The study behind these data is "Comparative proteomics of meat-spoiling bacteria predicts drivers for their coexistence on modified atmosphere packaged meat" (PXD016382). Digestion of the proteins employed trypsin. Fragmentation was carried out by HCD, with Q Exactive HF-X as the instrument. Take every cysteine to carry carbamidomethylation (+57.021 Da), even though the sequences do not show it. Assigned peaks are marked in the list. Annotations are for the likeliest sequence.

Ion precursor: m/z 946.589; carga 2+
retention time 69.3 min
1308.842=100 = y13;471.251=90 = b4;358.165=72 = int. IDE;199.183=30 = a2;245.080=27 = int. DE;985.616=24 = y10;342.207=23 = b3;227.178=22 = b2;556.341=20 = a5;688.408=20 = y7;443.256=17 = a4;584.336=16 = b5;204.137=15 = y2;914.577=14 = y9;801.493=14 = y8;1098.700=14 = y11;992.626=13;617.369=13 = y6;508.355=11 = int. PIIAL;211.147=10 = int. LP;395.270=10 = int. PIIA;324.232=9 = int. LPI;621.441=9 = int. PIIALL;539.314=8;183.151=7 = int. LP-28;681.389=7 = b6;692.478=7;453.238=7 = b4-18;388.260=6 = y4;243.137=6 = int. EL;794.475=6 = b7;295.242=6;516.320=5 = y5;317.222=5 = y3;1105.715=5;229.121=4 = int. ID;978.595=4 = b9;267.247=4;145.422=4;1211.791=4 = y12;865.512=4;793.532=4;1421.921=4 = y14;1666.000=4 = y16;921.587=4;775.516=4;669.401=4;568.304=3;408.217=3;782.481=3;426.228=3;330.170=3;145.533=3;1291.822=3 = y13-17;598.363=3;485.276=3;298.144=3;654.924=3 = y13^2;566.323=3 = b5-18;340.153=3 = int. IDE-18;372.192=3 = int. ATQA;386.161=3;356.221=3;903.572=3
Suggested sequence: LIDELPIIALLATQAIGK
Reliability: secure, 99%
Other candidates: n/a
Molecular formula: C88H154N20O25